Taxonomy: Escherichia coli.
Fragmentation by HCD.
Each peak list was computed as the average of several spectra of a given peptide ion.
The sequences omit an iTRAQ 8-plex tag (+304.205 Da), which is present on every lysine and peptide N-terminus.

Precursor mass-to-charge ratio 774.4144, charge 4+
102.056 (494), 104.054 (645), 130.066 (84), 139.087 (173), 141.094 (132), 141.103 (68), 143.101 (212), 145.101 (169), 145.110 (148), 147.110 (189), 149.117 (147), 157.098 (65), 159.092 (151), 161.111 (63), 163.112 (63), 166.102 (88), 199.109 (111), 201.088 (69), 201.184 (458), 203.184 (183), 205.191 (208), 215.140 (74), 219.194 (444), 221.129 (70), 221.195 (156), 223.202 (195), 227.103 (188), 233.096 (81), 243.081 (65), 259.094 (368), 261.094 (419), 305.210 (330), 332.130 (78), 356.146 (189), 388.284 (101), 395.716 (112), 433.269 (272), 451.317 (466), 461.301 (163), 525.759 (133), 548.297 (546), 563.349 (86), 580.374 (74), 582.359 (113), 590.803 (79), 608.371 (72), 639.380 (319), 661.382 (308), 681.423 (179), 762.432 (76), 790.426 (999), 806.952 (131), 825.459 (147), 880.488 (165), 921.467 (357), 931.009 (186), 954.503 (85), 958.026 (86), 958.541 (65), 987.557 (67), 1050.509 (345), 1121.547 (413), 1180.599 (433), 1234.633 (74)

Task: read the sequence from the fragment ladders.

Given a precursor m/z of 774.4144 and a charge of 4+, the neutral mass equals 3093.628 Da.

From the C-terminus, the y series, with water plus one proton (19.018) as its origin:
y1 451.317: +432.299 = K(+304.21)
y2 582.359: +131.042 = M
y3 639.380: +57.021 = G
y4 825.459: +186.079 = W
y5 954.503: +129.044 = E
y7 1180.599: +226.096 = tentatively E + P, order unknown
Gap between the last y ion and the whole peptide (MH+): 1914.04 = a gap (residues unknown)

The b ladder begins at 1.007 (a proton) and is read from the N-terminus:
b1 433.269: +432.262 = Q with the terminal +304.21
b2 548.297: +115.028 = D
b3 661.382: +113.085 = L/I
b4 790.426: +129.044 = E
b5 921.467: +131.041 = M
b6 1050.509: +129.042 = E
b7 1121.547: +71.038 = A
b8 1234.633: +113.086 = L/I

Given the precursor mass, the b ion at 1234.633 and the y ion at 1180.599 break bonds that are 680.41 apart: a gap (residues unknown)

These steps get as far as QDLEMEAL[680.41 Da][226.096 Da]EWGMK, leaving the gaps open. Any L could be I.

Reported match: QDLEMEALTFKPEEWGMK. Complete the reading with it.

- TFK[iTRAQ8plex]: calculated 680.416, observed 680.41
- PE: calculated 226.095, observed 226.096
The peptide's calculated mass is 3093.628 Da.

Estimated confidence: secure, 99%
Fragment assignments: 451.317 (y(1)), 582.359 (y(2)), 639.380 (y(3)), 825.459 (y(4)), 954.503 (y(5)), 1180.599 (y(7)), 590.803 (y(7) 2+), 806.952 (y(8) 2+), 880.488 (y(9) 2+), 931.009 (y(10) 2+), 987.557 (y(11) 2+), 433.269 (b(1)), 548.297 (b(2)), 661.382 (b(3)), 790.426 (b(4)), 921.467 (b(5)), 1050.509 (b(6)), 1121.547 (b(7)), 1234.633 (b(8)), 958.026 (b(11) 2+), 762.432 (a(4)), 199.109 (internal PE-CO), 201.088 (internal EA), 215.140 (internal LT), 227.103 (internal PE), 233.096 (internal EM-CO), 243.081 (internal EM-H2O), 259.094 (internal EE), 261.094 (internal EM), 332.130 (internal MEA), 356.146 (internal PEE), 580.374 (internal FK), 681.423 (internal TFK), 102.056 (imm E), 104.054 (imm M), 159.092 (imm W), 305.210 (cleaved tag), 958.541 (b(11) 2+ iso1)